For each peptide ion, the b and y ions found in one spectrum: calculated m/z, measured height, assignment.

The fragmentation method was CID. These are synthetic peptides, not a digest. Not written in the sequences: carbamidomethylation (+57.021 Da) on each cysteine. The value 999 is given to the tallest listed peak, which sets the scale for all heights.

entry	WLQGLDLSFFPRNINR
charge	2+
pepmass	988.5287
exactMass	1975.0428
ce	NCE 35
• MZ: 289.162 abundance: 7 ann: y_2
• MZ: 300.171 abundance: 9 ann: b_2
• MZ: 402.246 abundance: 19 ann: y_3
• MZ: 428.229 abundance: 24 ann: b_3
• MZ: 485.251 abundance: 17 ann: b_4
• MZ: 516.289 abundance: 50 ann: y_4
• MZ: 532.293 abundance: 11 ann: y_8^2
• MZ: 575.809 abundance: 28 ann: y_9^2
• MZ: 598.335 abundance: 24 ann: b_5
• MZ: 632.352 abundance: 999 ann: y_10^2
• MZ: 672.390 abundance: 22 ann: y_5
• MZ: 689.865 abundance: 52 ann: y_11^2
• MZ: 713.362 abundance: 97 ann: b_6
• MZ: 746.407 abundance: 21 ann: y_12^2
• MZ: 769.443 abundance: 71 ann: y_6
• MZ: 774.918 abundance: 86 ann: y_13^2
• MZ: 787.909 abundance: 21 ann: b_13^2
• MZ: 826.446 abundance: 26 ann: b_7
• MZ: 838.947 abundance: 64 ann: y_14^2
• MZ: 844.451 abundance: 42 ann: b_14^2
• MZ: 895.489 abundance: 79 ann: y_15^2
• MZ: 901.473 abundance: 31 ann: b_15^2
• MZ: 913.478 abundance: 63 ann: b_8
• MZ: 916.511 abundance: 72 ann: y_7
• MZ: 1060.546 abundance: 9 ann: b_9
• MZ: 1063.580 abundance: 24 ann: y_8
• MZ: 1150.612 abundance: 49 ann: y_9
• MZ: 1207.615 abundance: 14 ann: b_10
• MZ: 1263.696 abundance: 313 ann: y_10
• MZ: 1304.667 abundance: 9 ann: b_11
• MZ: 1378.723 abundance: 24 ann: y_11
• MZ: 1460.769 abundance: 44 ann: b_12
• MZ: 1491.807 abundance: 5 ann: y_12
• MZ: 1548.828 abundance: 14 ann: y_13
• MZ: 1574.811 abundance: 25 ann: b_13
• MZ: 1676.887 abundance: 7 ann: y_14
• MZ: 1687.896 abundance: 23 ann: b_14
• MZ: 1789.971 abundance: 2 ann: y_15
• MZ: 1801.938 abundance: 117 ann: b_15
//

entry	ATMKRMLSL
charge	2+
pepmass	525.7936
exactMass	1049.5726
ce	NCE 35
• MZ: 173.092 abundance: 132 ann: b_2
• MZ: 219.134 abundance: 203 ann: y_2
• MZ: 304.133 abundance: 16 ann: b_3
• MZ: 332.218 abundance: 23 ann: y_3
• MZ: 360.188 abundance: 68 ann: b_6^2
• MZ: 374.231 abundance: 145 ann: y_6^2
• MZ: 416.730 abundance: 289 ann: b_7^2
• MZ: 432.228 abundance: 25 ann: b_4
• MZ: 439.751 abundance: 999 ann: y_7^2
• MZ: 460.246 abundance: 985 ann: b_8^2
• MZ: 463.258 abundance: 26 ann: y_4
• MZ: 490.275 abundance: 481 ann: y_8^2
• MZ: 588.329 abundance: 98 ann: b_5
• MZ: 619.360 abundance: 365 ann: y_5
• MZ: 719.369 abundance: 102 ann: b_6
• MZ: 747.455 abundance: 467 ann: y_6
• MZ: 832.453 abundance: 303 ann: b_7
• MZ: 878.495 abundance: 264 ann: y_7
• MZ: 919.485 abundance: 45 ann: b_8
• MZ: 979.543 abundance: 9 ann: y_8
//

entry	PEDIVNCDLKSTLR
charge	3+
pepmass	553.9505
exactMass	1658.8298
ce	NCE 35
• MZ: 175.119 abundance: 15 ann: y_1
• MZ: 227.103 abundance: 78 ann: b_2
• MZ: 288.203 abundance: 11 ann: y_2
• MZ: 302.692 abundance: 14 ann: y_5^2
• MZ: 342.130 abundance: 92 ann: b_3
• MZ: 359.235 abundance: 103 ann: y_6^2
• MZ: 389.251 abundance: 25 ann: y_3
• MZ: 455.214 abundance: 65 ann: b_4
• MZ: 476.283 abundance: 141 ann: y_4
• MZ: 496.763 abundance: 45 ann: y_8^2
• MZ: 592.784 abundance: 2 ann: b_10^2
• MZ: 603.319 abundance: 256 ann: y_10^2
• MZ: 604.378 abundance: 99 ann: y_5
• MZ: 636.300 abundance: 9 ann: b_11^2
• MZ: 659.861 abundance: 156 ann: y_11^2
• MZ: 668.325 abundance: 8 ann: b_6
• MZ: 717.375 abundance: 999 ann: y_12^2
• MZ: 717.462 abundance: 999 ann: y_6
• MZ: 743.366 abundance: 12 ann: b_13^2
• MZ: 781.896 abundance: 359 ann: y_13^2
• MZ: 828.356 abundance: 2 ann: b_7
• MZ: 832.489 abundance: 17 ann: y_7
• MZ: 943.383 abundance: 68 ann: b_8
• MZ: 992.519 abundance: 11 ann: y_8
• MZ: 1056.467 abundance: 10 ann: b_9
• MZ: 1106.562 abundance: 14 ann: y_9
• MZ: 1205.631 abundance: 2 ann: y_10
//

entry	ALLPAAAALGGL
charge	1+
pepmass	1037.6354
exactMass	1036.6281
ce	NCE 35
• MZ: 359.229 abundance: 4 ann: y_4
• MZ: 395.265 abundance: 13 ann: b_4
• MZ: 430.266 abundance: 9 ann: y_5
• MZ: 466.302 abundance: 29 ann: b_5
• MZ: 501.303 abundance: 21 ann: y_6
• MZ: 537.340 abundance: 56 ann: b_6
• MZ: 572.340 abundance: 46 ann: y_7
• MZ: 608.377 abundance: 200 ann: b_7
• MZ: 643.377 abundance: 50 ann: y_8
• MZ: 679.414 abundance: 796 ann: b_8
• MZ: 740.430 abundance: 792 ann: y_9
• MZ: 792.498 abundance: 999 ann: b_9
• MZ: 849.519 abundance: 746 ann: b_10
• MZ: 853.514 abundance: 234 ann: y_10
• MZ: 906.541 abundance: 828 ann: b_11
• MZ: 966.598 abundance: 3 ann: y_11
//